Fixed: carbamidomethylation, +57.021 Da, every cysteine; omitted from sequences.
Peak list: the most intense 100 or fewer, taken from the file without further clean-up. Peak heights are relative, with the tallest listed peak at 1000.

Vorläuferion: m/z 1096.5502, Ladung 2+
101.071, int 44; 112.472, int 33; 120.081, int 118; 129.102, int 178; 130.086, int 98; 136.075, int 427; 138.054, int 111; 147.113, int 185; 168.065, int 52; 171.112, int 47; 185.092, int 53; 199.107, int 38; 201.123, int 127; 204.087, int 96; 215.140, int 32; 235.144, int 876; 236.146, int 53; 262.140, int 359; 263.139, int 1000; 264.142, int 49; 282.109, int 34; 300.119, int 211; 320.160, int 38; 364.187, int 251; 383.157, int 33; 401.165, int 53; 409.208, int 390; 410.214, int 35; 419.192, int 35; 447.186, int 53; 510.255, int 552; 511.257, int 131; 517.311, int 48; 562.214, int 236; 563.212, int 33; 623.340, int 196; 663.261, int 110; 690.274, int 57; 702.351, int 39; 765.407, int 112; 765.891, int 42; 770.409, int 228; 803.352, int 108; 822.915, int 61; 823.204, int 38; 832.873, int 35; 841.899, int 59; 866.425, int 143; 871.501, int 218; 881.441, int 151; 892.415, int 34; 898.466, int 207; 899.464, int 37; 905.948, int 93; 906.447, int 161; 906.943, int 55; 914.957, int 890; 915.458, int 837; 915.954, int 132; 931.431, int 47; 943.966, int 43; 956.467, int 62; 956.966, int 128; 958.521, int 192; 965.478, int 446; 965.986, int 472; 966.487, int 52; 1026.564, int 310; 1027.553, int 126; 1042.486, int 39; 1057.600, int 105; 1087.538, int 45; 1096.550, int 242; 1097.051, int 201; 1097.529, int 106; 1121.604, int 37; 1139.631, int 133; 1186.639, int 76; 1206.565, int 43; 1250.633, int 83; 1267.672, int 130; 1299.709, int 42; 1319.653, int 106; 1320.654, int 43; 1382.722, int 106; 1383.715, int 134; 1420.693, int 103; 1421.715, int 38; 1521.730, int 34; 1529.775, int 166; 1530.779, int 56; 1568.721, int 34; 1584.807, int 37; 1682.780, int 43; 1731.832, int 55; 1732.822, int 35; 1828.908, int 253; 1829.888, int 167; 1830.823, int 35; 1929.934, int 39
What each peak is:
y1+ +K: 147.11
y2+ +D: 262.14
y3+ +F: 409.21
y4+ +T: 510.26
y5+ +L: 623.34
y6+ +F: 770.41
y7+ +Q: 898.47
y8+ +K: 1026.56
y9+ +L: 1139.63
y11+ +DQ: 1382.72
y12+ +F: 1529.78
y12++: 765.41
y13++ +D: 822.92
y14+ +S: 1731.83
y14++: 866.43
y15+ +P: 1828.91
y15++: 914.96
y16+ +T: 1929.93
y16++: 965.48
b2+ +YV: 263.14
b3+ +T: 364.19
y1-H2O+: 129.10
y1-NH3+: 130.09
y7-NH3+: 881.44
y15-H2O++: 905.95
y15-NH3++: 906.45
y16-H2O++: 956.47
b16-H2O++: 956.97
a2+: 235.14
p-H2O++: 1087.54
p++: 1096.55
internal-TP-CO: 171.11
internal-PS: 185.09
internal-TP: 199.11
internal-VT: 201.12
internal-LT: 215.14
internal-PSD-H2O: 282.11
internal-PSD: 300.12
internal-TPSD: 401.17
internal-PSDF: 447.19
internal-LKQF: 517.31
internal-PSDFD: 562.21
internal-PSDFDQ: 690.27
imm(Q): 101.07
imm(F): 120.08
imm(Y): 136.08
a2+ 13C: 236.15
b2+ 13C: 264.14
y3+ 13C: 410.21
y4+ 13C: 511.26
y7+ 13C: 899.46
y15-NH3++ 13C: 906.94
y15++ 13C: 915.46
y15++ 13C2: 915.95
y16++ 13C: 965.99
y16++ 13C2: 966.49
p++ 13C: 1097.05
y11+ 13C: 1383.72
y12+ 13C: 1530.78
y14+ 13C: 1732.82
Proposed peptide: YVTPSDFDQLKQFLTFDK
Certainty: near certain, 99%
Modifications: none; Elemental formula: C103H150N22O31; Matched intensity: 81%; Backbone bonds with an ion: 15 of 17; Organism: Homo sapiens; Order not fixed by the main ion series: Y1-V2, D8-Q9

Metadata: Source organism: Homo sapiens. Sample conditions: material: ejaculated spermatozoa. The protein sample was treated with trypsin for digestion. Fragmentation | HCD.